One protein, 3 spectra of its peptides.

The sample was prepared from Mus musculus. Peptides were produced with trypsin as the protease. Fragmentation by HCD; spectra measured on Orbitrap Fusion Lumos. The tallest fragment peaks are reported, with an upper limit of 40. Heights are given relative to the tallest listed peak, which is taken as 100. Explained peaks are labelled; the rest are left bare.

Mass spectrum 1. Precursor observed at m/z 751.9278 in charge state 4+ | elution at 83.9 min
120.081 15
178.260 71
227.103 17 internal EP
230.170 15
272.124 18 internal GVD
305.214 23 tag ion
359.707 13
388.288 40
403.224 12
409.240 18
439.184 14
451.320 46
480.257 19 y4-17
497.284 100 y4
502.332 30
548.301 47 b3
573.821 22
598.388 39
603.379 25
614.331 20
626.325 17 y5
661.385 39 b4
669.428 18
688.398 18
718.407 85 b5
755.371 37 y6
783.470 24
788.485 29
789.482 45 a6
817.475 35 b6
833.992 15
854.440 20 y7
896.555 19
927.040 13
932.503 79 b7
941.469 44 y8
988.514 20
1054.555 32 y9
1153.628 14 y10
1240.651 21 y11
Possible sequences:
#1 [TMTpro]-AGDLGVDLTSK[TMTpro]VSVISVEEPPQR, probability 99%

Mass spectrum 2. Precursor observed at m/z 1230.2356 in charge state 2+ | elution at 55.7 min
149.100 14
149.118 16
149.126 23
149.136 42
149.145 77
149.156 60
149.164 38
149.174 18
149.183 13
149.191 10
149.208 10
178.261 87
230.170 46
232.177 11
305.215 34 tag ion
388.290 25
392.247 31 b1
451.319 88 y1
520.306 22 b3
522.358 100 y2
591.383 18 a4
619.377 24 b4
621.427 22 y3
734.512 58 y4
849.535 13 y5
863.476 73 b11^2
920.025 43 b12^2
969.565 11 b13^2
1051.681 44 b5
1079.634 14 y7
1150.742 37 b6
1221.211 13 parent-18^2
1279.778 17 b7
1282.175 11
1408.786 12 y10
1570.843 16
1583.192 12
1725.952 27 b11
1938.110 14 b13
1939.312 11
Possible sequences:
#1 [TMTpro]-SAGVK[TMTpro]VETTEDLVAK[TMTpro], probability 99%

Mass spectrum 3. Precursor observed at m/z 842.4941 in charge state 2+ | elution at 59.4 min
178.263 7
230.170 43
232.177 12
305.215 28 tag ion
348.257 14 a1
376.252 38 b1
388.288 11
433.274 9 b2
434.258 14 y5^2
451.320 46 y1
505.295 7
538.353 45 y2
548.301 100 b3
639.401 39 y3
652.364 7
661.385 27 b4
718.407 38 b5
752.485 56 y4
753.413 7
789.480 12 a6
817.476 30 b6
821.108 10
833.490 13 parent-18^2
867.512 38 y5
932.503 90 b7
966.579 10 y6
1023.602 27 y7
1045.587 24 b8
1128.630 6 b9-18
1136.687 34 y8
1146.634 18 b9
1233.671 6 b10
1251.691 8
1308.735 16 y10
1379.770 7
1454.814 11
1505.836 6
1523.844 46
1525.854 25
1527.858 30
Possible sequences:
#1 [TMTpro]-AGDLGVDLTSK[TMTpro], probability 99%

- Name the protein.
  Electron transfer flavoprotein subunit beta (Etfb, Q9DCW4).

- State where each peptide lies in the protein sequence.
  AGDLGVDLTSK (211-221), AGDLGVDLTSKVSVISVEEPPQR (211-233), SAGVKVETTEDLVAK (234-248).

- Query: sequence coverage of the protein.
  38 of 255 amino acid residues (15%).